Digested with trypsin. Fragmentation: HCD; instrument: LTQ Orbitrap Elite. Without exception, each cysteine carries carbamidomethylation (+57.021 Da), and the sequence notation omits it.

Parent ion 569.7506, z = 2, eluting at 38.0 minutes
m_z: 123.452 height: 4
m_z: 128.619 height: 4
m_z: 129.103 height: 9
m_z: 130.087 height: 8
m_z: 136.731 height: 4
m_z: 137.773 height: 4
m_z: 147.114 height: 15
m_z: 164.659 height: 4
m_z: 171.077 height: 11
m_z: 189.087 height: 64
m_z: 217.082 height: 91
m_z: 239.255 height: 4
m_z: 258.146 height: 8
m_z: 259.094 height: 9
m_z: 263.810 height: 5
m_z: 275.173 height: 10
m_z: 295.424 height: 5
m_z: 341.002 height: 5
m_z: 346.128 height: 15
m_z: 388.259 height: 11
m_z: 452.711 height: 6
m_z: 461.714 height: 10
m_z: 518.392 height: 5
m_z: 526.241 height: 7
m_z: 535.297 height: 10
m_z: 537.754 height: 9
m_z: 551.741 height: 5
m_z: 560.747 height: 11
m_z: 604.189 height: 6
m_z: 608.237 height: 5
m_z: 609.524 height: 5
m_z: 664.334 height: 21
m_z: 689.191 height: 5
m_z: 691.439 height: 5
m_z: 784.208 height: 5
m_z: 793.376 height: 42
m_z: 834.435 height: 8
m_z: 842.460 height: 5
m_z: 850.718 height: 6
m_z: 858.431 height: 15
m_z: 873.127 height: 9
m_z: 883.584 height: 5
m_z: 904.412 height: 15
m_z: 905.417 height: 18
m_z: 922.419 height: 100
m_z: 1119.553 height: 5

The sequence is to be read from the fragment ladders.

Charge 2+ and m/z 569.7506 put the neutral mass of the precursor at 1137.487 Da.

Reading from the C-terminal end, the y series starts at water plus a proton (19.018):
y1 147.114: +128.096 = K
y2 275.173: +128.059 = Q
y3 388.259: +113.086 = L/I
y4 535.297: +147.038 = M(+15.99)
y5 664.334: +129.037 = E
y6 793.376: +129.042 = E
y7 922.419: +129.043 = E
From: last y ion; to: whole peptide (MH+); difference: 216.07 = a gap (could be D + T, or E + S, in either order)

b ladder from the N-terminus, baseline proton = 1.007:
b2 217.082: +216.075 = a gap (could be D + T, or E + S, in either order)
b3 346.128: +129.046 = E

Partial sequence: [gap 216.075]EEEM(+15.99)LQK. Read L as L or I.

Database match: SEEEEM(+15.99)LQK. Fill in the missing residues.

The gap of 216.075 is SE, calculated 216.075.
Its calculated mass is 1137.486 Da, and the precursor gives 1137.487.

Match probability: 99%
Fragment ions: 922.419: y7, 217.082: b2, 189.087: a2, 793.376: y6, 664.334: y5, 147.114: y1, 346.128: b3, 904.412: y7-18, 858.431: y7-64, 388.259: y3, 560.747: p-18(2+), 461.714: y7(2+), 535.297: y4, 275.173: y2, 259.094: internal-EE, 129.103: y1-18, 537.754: p-64(2+), 258.146: y2-17, 130.087: y1-17, 526.241: y8(2+), 452.711: y7-18(2+)